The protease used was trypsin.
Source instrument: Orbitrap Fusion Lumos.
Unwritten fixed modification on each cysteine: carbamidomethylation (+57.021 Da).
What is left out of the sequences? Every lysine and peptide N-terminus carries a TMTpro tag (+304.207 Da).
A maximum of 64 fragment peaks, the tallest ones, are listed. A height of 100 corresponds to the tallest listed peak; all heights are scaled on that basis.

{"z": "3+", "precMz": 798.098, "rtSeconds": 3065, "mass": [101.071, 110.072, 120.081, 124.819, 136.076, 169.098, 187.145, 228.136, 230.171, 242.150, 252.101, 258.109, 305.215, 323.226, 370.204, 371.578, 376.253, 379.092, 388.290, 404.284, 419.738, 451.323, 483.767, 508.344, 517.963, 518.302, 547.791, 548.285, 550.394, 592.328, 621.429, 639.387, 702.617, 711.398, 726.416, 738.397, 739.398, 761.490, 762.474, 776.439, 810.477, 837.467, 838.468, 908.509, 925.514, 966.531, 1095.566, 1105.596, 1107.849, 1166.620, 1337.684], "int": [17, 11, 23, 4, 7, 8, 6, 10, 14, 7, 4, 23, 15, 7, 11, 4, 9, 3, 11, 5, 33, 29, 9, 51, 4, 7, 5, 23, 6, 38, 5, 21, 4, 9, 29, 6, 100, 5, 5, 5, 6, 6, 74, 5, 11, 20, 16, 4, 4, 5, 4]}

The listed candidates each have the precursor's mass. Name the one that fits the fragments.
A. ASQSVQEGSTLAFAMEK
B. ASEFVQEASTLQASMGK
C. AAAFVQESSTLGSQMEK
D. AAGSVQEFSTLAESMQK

Select B (ASEFVQEASTLQASMGK). Ion types: b and y; matched: 3 for A, 11 for B, 3 for C and 2 for D.

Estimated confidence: almost certain
Assignments: 739.398 -> b4, 838.468 -> b5, 508.344 -> y2, 592.328 -> b3, 726.416 -> y4, 451.323 -> y1, 120.081 -> immonium F, 258.109 -> int. QE, 639.387 -> y3, 966.531 -> b6, 101.071 -> immonium Q, 1095.566 -> b7, 305.215 -> tag ion, 925.514 -> y6, 228.136 -> int. VQ, 376.253 -> b1, 711.398 -> a4, 242.150 -> int. LQ, 810.477 -> a5